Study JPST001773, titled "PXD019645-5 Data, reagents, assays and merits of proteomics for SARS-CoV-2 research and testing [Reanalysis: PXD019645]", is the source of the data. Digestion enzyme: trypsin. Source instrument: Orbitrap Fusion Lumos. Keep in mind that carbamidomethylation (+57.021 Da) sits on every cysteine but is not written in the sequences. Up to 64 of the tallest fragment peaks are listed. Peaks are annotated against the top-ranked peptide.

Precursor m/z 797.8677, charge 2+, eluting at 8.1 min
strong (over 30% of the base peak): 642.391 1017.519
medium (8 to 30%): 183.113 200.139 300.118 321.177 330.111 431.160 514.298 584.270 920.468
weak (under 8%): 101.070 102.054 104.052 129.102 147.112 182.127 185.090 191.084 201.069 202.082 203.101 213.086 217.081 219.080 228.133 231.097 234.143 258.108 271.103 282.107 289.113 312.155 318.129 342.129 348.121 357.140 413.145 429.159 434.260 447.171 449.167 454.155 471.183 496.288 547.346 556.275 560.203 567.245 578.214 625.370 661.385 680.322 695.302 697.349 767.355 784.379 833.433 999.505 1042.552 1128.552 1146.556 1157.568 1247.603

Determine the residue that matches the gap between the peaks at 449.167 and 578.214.
Between the peaks lies a gap of 129.047, matching glutamate (E), for which the residue mass is 129.043.

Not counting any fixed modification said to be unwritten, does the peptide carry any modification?
No, nothing to report.

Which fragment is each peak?
y1 = 147.112; y2 = 234.143; y3 = 321.177; y4 = 434.260; y5 = 547.346; y6 = 661.385; y8 = 833.433; y9 = 920.468; y10 = 1017.519; y11 = 1146.556; y12 = 1247.603; b2 = 219.080; b3 = 348.121; b4 = 449.167; b5 = 578.214; y1-H2O = 129.102; y10-H2O = 999.505; y11-H2O = 1128.552; y13-NH3++ = 680.322; b2-H2O = 201.069; b3-H2O = 330.111; b4-H2O = 431.160; b5-H2O = 560.203; a2 = 191.084; internal-PS = 185.090; internal-NL-CO = 200.139; internal-ET-CO = 203.101; internal-ET-H2O = 213.086; internal-SE = 217.081; internal-NL = 228.133; internal-ET = 231.097; internal-SET-H2O = 300.118; internal-SET = 318.129; internal-PSGD = 357.140; internal-SETE = 447.171; internal-PSGDN = 471.183; internal-PSGDNL = 584.270; immonium E = 102.054; immonium M = 104.052

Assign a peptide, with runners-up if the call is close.
MSETEPSGDNLLSSK [0.99]

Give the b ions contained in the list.
b2, b3, b4 and b5.

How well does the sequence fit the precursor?
The theoretical m/z is 797.8669, which gives an error of +1.0 ppm.

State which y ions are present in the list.
y1, y2, y3, y4, y5, y6, y8, y9, y10, y11 and y12.

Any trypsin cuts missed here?
Zero.